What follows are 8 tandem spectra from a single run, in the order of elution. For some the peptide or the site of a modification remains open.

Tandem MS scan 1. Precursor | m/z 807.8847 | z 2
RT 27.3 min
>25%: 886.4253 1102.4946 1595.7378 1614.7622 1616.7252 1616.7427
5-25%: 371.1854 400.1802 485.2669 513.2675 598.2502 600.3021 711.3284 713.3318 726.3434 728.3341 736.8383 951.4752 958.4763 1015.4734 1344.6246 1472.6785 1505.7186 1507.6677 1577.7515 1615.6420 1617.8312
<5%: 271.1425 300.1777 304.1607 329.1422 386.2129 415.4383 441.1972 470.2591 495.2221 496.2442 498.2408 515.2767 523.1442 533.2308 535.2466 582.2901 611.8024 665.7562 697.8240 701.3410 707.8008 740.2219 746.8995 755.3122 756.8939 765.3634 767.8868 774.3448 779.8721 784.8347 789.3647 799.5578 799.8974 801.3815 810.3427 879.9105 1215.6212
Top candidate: AAQELSEPEENLER, probability 0.99
Assignments:
b(3) 271.1425
y(2) 304.1607
int. AQE 329.1422
b(4) 400.1802
a(5) 485.2669
b(5)-NH3 496.2442
b(5) 513.2675
b(6)-H2O 582.2901
b(6) 600.3021
b(7)-H2O 711.3284
y(12)-NH3++ 728.3341
y(12)++ 736.8383
y(6) 789.3647
y(7) 886.4253
y(8) 1015.4734
y(9) 1102.4946
y(11) 1344.6246
y(12) 1472.6785
parent 1614.7622

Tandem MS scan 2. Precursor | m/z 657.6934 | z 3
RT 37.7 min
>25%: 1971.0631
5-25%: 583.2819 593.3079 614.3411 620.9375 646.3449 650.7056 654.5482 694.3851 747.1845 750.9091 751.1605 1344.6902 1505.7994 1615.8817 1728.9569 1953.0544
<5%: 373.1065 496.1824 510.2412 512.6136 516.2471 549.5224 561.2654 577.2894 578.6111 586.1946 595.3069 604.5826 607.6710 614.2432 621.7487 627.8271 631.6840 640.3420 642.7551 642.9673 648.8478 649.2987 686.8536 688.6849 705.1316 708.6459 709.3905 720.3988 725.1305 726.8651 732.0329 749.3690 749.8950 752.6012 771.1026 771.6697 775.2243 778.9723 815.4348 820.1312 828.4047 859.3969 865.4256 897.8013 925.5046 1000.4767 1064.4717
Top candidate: NQLVEVEKVVLHPDHSK, probability 0.90
Assignments:
y(5) 583.2819
y(12)++ 694.3851
y(13)-H2O++ 749.8950
y(14) 1615.8817
y(15) 1728.9569
parent 1971.0631

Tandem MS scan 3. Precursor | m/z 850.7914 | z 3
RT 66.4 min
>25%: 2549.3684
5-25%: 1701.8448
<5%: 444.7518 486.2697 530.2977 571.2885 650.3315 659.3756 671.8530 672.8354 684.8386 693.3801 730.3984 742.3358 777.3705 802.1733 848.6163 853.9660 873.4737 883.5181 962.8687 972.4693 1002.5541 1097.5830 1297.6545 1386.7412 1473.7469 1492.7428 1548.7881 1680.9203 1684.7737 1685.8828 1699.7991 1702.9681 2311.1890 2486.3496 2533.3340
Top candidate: KLDFTLSPSFQNLGPLIEQM(ox)KK, probability 0.60 or none of these, probability 0.40
Assignments:
y(7)-NH3++ 444.7518
b(4)-H2O 486.2697
y(9)++ 530.2977
y(15)++ 873.4737
y(8) 1002.5541
y(19)++ 1097.5830
b(13)-H2O 1473.7469
b(14) 1548.7881

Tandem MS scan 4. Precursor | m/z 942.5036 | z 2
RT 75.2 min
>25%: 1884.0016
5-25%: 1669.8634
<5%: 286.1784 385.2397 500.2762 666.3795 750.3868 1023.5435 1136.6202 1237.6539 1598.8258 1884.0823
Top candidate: TIAVDFTLEDIYDKIK, probability 0.99
Assignments:
b(3) 286.1784
b(4) 385.2397
b(5) 500.2762
y(5) 666.3795
y(12)++ 750.3868
y(8) 1023.5435
y(9) 1136.6202
y(10) 1237.6539
y(13) 1598.8258
y(14) 1669.8634
parent 1884.0016

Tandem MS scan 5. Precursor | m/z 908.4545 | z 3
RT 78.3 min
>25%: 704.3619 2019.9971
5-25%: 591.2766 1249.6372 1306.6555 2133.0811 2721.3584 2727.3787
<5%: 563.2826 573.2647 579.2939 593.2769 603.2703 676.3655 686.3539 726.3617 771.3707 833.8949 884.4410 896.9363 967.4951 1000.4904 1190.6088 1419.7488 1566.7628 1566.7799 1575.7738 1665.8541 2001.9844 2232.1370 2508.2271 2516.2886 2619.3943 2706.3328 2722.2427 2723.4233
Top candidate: SQEFVIPQEVM(ox)LGPGQQLFDFAAR, probability 0.99
Assignments:
a(5) 563.2826
b(5)-H2O 573.2647
y(5) 579.2939
b(5) 591.2766
a(6) 676.3655
b(6)-H2O 686.3539
b(6) 704.3619
y(6) 726.3617
y(8) 967.4951
y(11) 1249.6372
y(12) 1306.6555
y(13) 1419.7488
y(14) 1566.7799
y(15) 1665.8541
y(18)-H2O 2001.9844
y(18) 2019.9971
y(19) 2133.0811
y(20) 2232.1370
y(22) 2508.2271

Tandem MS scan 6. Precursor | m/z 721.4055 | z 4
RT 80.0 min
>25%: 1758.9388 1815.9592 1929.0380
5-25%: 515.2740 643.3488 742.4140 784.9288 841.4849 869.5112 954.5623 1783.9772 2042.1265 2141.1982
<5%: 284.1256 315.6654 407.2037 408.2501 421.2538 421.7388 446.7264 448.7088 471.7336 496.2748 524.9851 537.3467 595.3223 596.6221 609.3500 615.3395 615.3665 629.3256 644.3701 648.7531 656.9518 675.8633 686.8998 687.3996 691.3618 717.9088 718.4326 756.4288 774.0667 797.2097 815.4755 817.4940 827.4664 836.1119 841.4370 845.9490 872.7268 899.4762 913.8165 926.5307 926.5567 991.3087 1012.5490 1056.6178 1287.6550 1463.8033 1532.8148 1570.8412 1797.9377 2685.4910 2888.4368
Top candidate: VVFGPELVLLGPEEQFTVLSLSAGRPK, probability 0.90
Assignments:
int. GPE 284.1256
y(6) 615.3665
b(6) 629.3256
b(7) 742.4140
y(8) 815.4755
y(23)+++ 827.4664
b(8) 841.4849
y(17)-H2O++ 899.4762
b(9) 954.5623
y(19)-H2O++ 1012.5490
y(14) 1532.8148
y(16) 1758.9388
y(17)-H2O 1797.9377
y(17) 1815.9592
y(18) 1929.0380
y(19) 2042.1265
y(20) 2141.1982

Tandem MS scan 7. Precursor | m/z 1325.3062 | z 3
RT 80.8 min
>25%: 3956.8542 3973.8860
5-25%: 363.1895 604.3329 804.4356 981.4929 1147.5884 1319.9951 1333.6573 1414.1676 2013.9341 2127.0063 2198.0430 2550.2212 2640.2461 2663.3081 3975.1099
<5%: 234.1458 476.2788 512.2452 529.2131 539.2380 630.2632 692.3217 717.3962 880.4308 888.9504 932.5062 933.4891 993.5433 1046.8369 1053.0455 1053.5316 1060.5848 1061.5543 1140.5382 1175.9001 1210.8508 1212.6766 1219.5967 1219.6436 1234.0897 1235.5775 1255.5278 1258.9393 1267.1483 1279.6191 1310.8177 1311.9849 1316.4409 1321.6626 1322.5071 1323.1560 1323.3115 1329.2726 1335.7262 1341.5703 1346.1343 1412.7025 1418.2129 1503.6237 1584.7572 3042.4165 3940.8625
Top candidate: YIYASDEGQNNGLIDAFAALASENIDASQQSLQLESK, probability 0.90
Assignments:
y(2) 234.1458
y(3) 363.1895
y(4) 476.2788
y(5) 604.3329
y(7) 804.4356
y(16)-NH3++ 880.4308
y(16)++ 888.9504
y(8) 932.5062
y(10) 1147.5884
b(11) 1255.5278
y(25)-NH3++ 1323.1560
y(12) 1333.6573
b(19) 2013.9341
b(20) 2127.0063
b(21) 2198.0430
b(29) 3042.4165
parent 3973.8860

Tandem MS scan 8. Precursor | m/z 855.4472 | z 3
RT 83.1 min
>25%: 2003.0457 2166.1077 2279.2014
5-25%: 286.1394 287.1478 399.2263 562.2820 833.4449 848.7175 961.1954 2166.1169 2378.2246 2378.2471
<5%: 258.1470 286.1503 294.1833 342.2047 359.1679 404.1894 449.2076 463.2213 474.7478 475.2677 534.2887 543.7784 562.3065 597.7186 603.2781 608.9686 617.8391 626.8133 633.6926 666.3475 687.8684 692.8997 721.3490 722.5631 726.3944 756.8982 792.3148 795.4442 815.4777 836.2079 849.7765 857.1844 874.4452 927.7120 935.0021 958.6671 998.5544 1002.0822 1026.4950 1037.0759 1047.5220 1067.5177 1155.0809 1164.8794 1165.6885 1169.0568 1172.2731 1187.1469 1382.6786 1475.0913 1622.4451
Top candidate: DAVIYPILVEFTREVEEETGVR, probability 0.60 or none of these, probability 0.40
Assignments:
a(3) 258.1470
b(3) 286.1394
int. RE 286.1503
int. LVE 342.2047
b(4) 399.2263
a(5) 534.2887
b(5) 562.2820
parent-NH3+++ 849.7765
y(17) 2003.0457
y(18) 2166.1077
y(19) 2279.2014
y(20) 2378.2471

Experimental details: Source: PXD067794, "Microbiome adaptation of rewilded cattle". Source organism: Bos taurus. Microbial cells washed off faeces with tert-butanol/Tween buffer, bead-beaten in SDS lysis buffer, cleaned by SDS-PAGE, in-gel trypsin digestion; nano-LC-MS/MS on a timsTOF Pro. Sample details: material: feces; setting: rewilded free-ranging herd, forest and coastal foraging; extract: microbial cell protein, in-gel tryptic digest. Protease for the digest: trypsin. Note that the instrument was timsTOF Pro.